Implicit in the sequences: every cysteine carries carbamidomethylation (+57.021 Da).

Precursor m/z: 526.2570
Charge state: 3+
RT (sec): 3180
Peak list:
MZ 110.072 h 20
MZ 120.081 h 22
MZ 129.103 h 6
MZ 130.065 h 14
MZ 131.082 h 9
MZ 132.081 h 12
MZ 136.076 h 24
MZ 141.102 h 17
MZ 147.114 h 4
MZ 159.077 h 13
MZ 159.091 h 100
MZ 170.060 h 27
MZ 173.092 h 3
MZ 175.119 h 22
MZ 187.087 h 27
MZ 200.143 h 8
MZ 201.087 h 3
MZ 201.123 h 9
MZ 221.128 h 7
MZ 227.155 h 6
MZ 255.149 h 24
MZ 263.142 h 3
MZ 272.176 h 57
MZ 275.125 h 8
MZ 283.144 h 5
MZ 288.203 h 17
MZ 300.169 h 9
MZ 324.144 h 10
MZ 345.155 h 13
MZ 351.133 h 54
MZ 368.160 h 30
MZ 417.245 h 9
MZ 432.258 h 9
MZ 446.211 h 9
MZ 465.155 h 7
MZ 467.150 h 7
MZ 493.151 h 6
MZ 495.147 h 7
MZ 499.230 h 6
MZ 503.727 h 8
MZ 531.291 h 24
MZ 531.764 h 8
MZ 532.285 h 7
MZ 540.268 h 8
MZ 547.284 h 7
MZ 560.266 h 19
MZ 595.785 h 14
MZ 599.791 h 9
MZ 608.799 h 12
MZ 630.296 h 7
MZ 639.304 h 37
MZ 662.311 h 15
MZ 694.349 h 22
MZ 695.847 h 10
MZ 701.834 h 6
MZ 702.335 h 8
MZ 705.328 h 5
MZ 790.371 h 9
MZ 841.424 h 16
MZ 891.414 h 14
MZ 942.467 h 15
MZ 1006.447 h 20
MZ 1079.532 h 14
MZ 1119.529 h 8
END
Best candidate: WISALDTQDDKER, probability 0.99
Modifications: none
Monoisotopic mass: 1575.7529 Da
Precursor mass error: -2.4 ppm
Cleavages seen: 11 of 12
Source protein: Arf-GAP with Rho-GAP domain, ANK repeat and PH domain-containing protein 2 (ARAP2, Q8WZ64)
Position in protein: 1209-1221
Organism: Homo sapiens
Order not fixed by the main ion series: K11-E12
Ion assignments: y1 +R 175.119, y3 +KE 432.258, y4 +D 547.284, y5 +D 662.311, y6 +Q 790.371, y7 +T 891.414, y7++ 446.211, y8 +D 1006.447, y8++ 503.727, y9 +L 1119.529, y9++ 560.266, y10++ +A 595.785, y11++ +S 639.304, y12++ +I 695.847, b2 +WI 300.169, b12++ 701.834, y11-H2O++ 630.296, a2 272.176, Imm-W 159.091, b12++ M+1 702.335

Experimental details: Sample from Homo sapiens. Experimental condition: material: peripheral blood mononuclear cell nuclear extract; treatment: none (nuclear proteome); extract: nuclear extract, FASP digest; method: label-free, SAX fractionation; fraction: SAX pH 4. Peptides were fragmented with HCD.